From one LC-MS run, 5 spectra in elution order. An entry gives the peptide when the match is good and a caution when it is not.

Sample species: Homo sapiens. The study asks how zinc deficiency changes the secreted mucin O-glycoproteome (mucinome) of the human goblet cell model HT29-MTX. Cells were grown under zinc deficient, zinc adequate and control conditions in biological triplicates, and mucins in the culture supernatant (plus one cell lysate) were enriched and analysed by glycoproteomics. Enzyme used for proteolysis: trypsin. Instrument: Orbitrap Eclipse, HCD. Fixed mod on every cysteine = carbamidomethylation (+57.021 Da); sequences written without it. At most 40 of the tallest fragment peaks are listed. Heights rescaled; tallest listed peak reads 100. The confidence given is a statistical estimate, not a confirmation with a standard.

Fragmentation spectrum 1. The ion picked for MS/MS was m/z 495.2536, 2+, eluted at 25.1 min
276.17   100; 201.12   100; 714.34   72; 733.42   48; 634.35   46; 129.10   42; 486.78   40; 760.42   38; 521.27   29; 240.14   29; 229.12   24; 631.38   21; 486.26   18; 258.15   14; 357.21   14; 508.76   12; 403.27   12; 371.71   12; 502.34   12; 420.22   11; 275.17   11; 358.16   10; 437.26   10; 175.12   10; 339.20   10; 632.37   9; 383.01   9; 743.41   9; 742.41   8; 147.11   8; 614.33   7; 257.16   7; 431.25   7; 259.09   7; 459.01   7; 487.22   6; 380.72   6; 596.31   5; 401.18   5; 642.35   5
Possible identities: none found
Several fragments fit a peptide of similar m/z: DLEEVKQK (2+), giving y(1) at 147.11, b(2) at 229.12, y(2) at 275.17, b(3) at 358.16, y(3) at 403.27, y(4) at 502.34, y(5) at 631.38, y(6) at 760.42

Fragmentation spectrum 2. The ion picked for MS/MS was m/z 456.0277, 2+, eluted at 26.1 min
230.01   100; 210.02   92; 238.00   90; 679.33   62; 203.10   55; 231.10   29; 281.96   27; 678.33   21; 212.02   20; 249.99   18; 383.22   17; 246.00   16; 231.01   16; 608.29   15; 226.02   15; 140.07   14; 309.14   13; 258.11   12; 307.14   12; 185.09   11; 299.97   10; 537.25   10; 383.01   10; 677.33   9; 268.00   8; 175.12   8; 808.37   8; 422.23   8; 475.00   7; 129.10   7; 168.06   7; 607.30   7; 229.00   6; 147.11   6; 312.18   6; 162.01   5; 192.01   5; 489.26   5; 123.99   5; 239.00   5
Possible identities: unidentified

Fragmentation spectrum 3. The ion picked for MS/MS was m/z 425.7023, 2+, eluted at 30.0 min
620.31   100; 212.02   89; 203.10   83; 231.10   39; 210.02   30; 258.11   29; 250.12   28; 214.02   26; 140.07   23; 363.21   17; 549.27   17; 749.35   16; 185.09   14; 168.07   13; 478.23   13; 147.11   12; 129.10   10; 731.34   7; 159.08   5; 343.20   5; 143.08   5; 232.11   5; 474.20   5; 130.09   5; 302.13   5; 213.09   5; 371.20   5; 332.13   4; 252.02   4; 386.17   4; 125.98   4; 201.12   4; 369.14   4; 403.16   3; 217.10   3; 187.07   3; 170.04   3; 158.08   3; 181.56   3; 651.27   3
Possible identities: no reliable match

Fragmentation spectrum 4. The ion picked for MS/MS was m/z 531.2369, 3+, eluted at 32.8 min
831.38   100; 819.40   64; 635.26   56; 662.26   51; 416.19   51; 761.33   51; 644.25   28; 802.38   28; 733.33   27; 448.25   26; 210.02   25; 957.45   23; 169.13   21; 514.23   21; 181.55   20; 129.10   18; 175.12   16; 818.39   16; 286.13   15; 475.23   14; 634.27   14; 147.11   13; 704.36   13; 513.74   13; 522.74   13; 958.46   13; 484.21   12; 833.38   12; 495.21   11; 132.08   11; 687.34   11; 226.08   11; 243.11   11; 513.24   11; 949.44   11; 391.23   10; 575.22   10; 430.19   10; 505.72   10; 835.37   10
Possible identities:
- REECSVPVCGQDR, very high, 99%
Modifications: only the fixed ones
Bonds covered: 6 of 12
Organism: Bos taurus
Fragment matches: y(1) at 175.12, y(7)²⁺ at 416.19, y(4) at 475.23, b(4) at 575.22, y(5) at 635.26, b(5)-H2O at 644.25, b(5) at 662.26, a(6) at 733.33, b(6) at 761.33, y(7) at 831.38, b(8) at 957.45

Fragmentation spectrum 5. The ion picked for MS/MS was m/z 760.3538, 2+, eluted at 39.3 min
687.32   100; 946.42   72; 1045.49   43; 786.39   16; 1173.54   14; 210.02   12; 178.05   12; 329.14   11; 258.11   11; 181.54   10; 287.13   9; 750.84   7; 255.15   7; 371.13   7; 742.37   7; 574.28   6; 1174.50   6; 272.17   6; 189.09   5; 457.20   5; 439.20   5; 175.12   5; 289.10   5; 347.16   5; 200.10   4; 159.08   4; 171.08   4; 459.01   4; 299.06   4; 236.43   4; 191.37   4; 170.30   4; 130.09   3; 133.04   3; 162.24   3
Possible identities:
- SDSGKVSTENGDAPR, high, 90%
Modifications: none
Bonds covered: 4 of 14
Organism: Homo sapiens
Fragment matches: y(1) at 175.12, y(2)-NH3 at 255.15, y(2) at 272.17, b(5)-H2O at 457.20, b(6) at 574.28, y(9) at 946.42, y(10) at 1045.49